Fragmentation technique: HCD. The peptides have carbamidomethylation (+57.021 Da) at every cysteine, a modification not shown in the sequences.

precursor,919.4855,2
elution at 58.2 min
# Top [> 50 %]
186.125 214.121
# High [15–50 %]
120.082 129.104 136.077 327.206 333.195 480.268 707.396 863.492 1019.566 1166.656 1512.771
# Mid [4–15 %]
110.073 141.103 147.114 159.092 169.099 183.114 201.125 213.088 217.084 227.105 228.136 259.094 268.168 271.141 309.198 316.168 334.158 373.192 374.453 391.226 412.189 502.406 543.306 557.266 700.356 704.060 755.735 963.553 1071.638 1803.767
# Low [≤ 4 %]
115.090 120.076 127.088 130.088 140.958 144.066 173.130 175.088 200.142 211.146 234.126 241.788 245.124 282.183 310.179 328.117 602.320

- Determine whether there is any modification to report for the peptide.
  No reportable modification.

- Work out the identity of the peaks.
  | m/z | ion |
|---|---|
| 120.082 | Imm-F |
| 129.104 | y1-H2O |
| 130.088 | y1-NH3 |
| 147.114 | y1 |
| 159.092 | Imm-W |
| 173.130 | IS-CO internal |
| 183.114 | IS-H2O internal |
| 186.125 | a2 |
| 200.142 | NI-CO internal |
| 201.125 | IS internal |
| 214.121 | b2 |
| 217.084 | SE internal |
| 228.136 | NI internal |
| 259.094 | EE internal |
| 271.141 | GVN internal |
| 309.198 | b3-H2O |
| 310.179 | b3-NH3 |
| 316.168 | y2-NH3 |
| 327.206 | b3 |
| 333.195 | y2 |
| 334.158 | FW internal |
| 480.268 | y3 |
| 707.396 | y5 |
| 863.492 | y7 |
| 1019.566 | y9 |
| 1166.656 | y10 |

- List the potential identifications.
  #1 NVISEEFGVGVNIFWK | 0.99

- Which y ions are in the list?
  y1, y2, y3, y5, y7, y9 and y10.

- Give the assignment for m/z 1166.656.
  m/z 1166.656, ion y10, the last 10 residues (FGVGVNIFWK), charge 1+.

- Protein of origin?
  tRNA wybutosine-synthesizing protein 5 (TYW5, A2RUC4), residues 236 to 251.

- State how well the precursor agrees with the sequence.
  Error +8.4 ppm vs. calculated m/z 919.4778.